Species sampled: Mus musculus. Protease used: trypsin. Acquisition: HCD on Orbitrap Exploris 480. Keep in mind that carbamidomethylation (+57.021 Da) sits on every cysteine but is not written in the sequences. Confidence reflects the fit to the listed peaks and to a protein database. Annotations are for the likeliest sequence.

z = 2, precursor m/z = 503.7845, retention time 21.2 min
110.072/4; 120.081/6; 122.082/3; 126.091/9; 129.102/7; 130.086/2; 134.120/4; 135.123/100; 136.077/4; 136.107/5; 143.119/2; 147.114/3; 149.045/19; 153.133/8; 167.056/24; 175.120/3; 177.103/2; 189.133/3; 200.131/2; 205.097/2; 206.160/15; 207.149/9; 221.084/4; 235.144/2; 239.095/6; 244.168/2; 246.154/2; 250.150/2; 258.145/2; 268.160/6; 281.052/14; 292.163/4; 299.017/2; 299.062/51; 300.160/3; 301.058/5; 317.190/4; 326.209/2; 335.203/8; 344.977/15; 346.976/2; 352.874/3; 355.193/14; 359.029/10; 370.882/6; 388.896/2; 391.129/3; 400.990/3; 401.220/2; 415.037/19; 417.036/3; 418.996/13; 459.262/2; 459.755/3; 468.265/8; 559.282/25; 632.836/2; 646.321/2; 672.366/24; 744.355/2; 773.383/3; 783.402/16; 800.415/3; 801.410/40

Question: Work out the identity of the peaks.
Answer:
- 153.133: y1 +K[Label:13C(6)]
- 268.160: y2 +D
- 355.193: y3 +S
- 559.282: y5 +GF
- 672.366: y6 +I
- 801.410: y7 +E
- 468.265: y8^2 +K[Label:13C(6)]
- 206.160: b2 +AK[Label:13C(6)]
- 335.203: b3 +E
- 135.123: y1-H2O
- 136.107: y1-NH3
- 250.150: y2-H2O
- 783.402: y7-H2O
- 459.262: y8-H2O^2
- 459.755: y8-NH3^2
- 189.133: b2-NH3
- 317.190: b3-H2O
- 120.081: Imm-F

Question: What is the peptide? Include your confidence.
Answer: AK[Label:13C(6)]EIGFSDK[Label:13C(6)] (prob. 0.99)

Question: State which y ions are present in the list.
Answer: y1, y2, y3, y5, y6, y7 and y8.

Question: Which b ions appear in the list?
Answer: b2 and b3.